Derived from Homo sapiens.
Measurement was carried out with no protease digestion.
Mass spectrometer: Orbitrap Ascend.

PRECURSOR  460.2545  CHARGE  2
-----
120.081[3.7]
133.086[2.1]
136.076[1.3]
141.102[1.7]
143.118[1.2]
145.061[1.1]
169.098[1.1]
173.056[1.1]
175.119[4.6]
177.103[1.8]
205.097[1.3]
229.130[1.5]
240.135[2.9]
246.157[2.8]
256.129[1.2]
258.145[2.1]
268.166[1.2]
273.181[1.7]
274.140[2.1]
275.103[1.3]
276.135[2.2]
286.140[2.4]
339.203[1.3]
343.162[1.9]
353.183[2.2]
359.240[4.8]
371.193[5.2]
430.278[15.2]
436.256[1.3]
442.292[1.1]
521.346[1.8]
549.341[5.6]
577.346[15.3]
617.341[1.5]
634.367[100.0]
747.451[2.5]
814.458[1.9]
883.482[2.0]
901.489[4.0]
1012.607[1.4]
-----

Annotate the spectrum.
y1 +R (175.12) | y2 +A (246.16) | y3 +I (359.24) | y4 +A (430.28) | y5 +F (577.35) | y6 +G (634.37) | y7 +I (747.45) | b2 +DG (173.06) | b3 +I (286.14) | b4 +G (343.16) | y2-17 (229.13) | y6-17 (617.34) | a2 (145.06) | a3 (258.15) | internal GF-28 (177.10) | internal GF (205.10) | internal GFA (276.14) | F immonium (120.08)

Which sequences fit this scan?
* DGIGFAIAR, 99%

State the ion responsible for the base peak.
m/z 634.367, ion y6, the last 6 residues (GFAIAR), charge 1+.

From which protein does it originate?
Dehydrogenase/reductase SDR family member 4-like 2 (DHRS4L2, Q6PKH6), residues 42 to 50; the same sequence is also encoded elsewhere (other genes: 1).

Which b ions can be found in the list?
b2, b3 and b4.